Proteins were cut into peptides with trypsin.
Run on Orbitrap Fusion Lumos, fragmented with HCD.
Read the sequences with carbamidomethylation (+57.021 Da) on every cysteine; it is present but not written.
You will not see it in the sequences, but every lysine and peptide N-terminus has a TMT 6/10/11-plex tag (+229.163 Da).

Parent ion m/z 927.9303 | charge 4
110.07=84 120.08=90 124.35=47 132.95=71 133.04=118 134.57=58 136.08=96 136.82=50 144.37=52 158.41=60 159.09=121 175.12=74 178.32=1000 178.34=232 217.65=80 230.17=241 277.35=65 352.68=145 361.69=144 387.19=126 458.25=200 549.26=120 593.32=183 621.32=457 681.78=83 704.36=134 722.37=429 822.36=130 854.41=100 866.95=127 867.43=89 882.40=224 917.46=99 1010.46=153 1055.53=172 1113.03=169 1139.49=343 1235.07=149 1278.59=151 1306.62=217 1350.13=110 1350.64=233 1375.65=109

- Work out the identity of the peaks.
  621.32	b5
722.37	b6
1139.49	y9
230.17	intact tag
1350.64	y21^2 13C
882.40	b7
1306.62	y20^2
458.25	b4
593.32	a5
1055.53	y15^2
1113.03	y16^2
1010.46	b8
704.36	b6-H2O
822.36	y6
866.95	y12^2
159.09	imm W
549.26	y4
133.04	imm C(cam)
1350.13	y21^2
1375.65	y11
854.41	a7
917.46	y13^2
136.08	imm Y
120.08	imm F
110.07	imm H
175.12	y1

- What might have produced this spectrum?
  GGGGYTCQSGSGWDEFTKHVTSECLGWMR
Match probability: 0.99

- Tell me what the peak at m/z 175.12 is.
  m/z 175.12 is y1: the last residue (R), charge 1+.

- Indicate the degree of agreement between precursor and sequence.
  Error in ppm: -1.1 (calculated m/z 927.9313).